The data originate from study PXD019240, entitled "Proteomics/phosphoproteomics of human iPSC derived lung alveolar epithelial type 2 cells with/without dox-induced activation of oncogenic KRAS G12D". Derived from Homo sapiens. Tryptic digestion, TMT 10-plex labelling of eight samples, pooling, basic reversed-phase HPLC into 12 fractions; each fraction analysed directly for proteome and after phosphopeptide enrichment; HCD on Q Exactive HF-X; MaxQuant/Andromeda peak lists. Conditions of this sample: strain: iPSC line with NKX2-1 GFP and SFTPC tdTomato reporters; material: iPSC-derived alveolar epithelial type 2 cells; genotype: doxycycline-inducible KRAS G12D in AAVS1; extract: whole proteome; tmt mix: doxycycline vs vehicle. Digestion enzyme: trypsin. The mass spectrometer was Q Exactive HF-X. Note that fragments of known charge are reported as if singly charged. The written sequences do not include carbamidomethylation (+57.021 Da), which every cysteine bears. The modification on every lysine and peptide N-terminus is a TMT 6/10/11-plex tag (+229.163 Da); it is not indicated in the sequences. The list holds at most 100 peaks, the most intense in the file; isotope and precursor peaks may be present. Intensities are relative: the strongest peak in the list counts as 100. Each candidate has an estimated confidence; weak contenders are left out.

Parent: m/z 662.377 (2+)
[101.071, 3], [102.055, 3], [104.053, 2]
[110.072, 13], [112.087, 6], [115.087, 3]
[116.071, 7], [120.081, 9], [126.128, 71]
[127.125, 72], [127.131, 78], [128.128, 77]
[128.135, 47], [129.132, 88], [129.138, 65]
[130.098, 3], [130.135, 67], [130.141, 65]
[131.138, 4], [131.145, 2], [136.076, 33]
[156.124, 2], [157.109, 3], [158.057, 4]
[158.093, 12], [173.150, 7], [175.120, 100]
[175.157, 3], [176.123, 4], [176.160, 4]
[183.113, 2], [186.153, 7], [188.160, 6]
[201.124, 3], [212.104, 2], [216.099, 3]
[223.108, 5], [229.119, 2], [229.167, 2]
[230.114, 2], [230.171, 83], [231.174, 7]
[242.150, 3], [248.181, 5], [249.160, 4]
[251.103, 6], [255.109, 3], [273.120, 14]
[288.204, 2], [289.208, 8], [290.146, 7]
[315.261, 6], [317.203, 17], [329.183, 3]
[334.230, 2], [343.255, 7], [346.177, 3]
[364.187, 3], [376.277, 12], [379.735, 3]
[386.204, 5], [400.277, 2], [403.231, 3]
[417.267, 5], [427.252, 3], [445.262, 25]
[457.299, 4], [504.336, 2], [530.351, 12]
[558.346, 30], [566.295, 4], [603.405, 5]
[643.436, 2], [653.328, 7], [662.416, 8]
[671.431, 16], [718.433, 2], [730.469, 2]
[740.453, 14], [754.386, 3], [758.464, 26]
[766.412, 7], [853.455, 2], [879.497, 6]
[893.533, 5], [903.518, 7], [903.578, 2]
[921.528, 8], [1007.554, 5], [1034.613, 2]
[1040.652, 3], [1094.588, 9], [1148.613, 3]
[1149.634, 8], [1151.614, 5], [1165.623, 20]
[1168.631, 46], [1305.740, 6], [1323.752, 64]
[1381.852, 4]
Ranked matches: {"SQLLSYIDR": 0.99}
Chemical formula: C56[13C]4H99N14[15N]O18
Monoisotopic mass: 1322.7397 Da
Share of listed intensity explained: 83%
Bonds covered: 8 of 8
Taxon: Homo sapiens
Order not shown by the fragments: none
Labelled peaks: 175.120 (y1), 129.132 (tag reporter), 230.171 (tag ion), 127.131 (tag reporter), 128.128 (tag reporter), 127.125 (tag reporter), 126.128 (tag reporter), 130.135 (tag reporter), 130.141 (tag reporter), 129.138 (tag reporter), 1323.752 (parent), 128.135 (tag reporter), 136.076 (immonium Y), 558.346 (b3), 758.464 (b5), 445.262 (b2), 317.203 (b1), 671.431 (b4), 740.453 (b5-H2O), 273.120 (y2-NH3), 158.093 (y1-NH3), 530.351 (a3), 921.528 (b6), 289.208 (a1), 1149.634 (b8), 231.174 (tag ion iso1), 766.412 (y6), 903.518 (b6-H2O), 653.328 (y5), 290.146 (y2), 112.087 (immonium R-NH3), 879.497 (y7), 251.103 (int(SY)), 417.267 (a2), 386.204 (y3-NH3), 893.533 (a6), 1007.554 (y8), 223.108 (int(SY-CO)), 176.123 (y1 iso1), 131.138 (tag reporter), 566.295 (y4), 403.231 (y3), 101.071 (immonium Q), 201.124 (int(LS)), 364.187 (int(LSY)), 346.177 (int(LSY-H2O)), 427.252 (b2-H2O), 242.150 (int(QL)), 157.109 (y1-H2O), 183.113 (int(LS-H2O)), 1034.613 (b7), 229.119 (int(ID)), 643.436 (a4), 730.469 (a5), 131.145 (tag reporter)